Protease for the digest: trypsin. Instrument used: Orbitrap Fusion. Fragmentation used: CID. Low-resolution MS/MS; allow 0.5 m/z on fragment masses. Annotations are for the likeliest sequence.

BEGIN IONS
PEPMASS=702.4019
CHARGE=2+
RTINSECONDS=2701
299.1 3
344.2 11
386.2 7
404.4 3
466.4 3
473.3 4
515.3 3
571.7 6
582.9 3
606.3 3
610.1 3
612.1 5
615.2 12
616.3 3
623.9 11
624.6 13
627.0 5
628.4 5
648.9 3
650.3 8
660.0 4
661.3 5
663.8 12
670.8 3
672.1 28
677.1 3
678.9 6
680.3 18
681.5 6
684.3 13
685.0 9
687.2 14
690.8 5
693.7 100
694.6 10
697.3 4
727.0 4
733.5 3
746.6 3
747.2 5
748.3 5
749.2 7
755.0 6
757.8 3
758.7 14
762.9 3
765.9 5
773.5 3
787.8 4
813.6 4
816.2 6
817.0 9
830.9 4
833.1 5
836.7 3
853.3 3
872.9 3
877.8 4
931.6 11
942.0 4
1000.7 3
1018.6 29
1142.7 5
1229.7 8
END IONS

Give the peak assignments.
733.5 y6; 931.6 y8; 1018.6 y9; 386.2 b1; 473.3 b2; 1142.7 b8; 1229.7 b9; 693.7 p-H2O++

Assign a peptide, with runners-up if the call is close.
(+229.16)-RSPTWTALSR, probability 0.98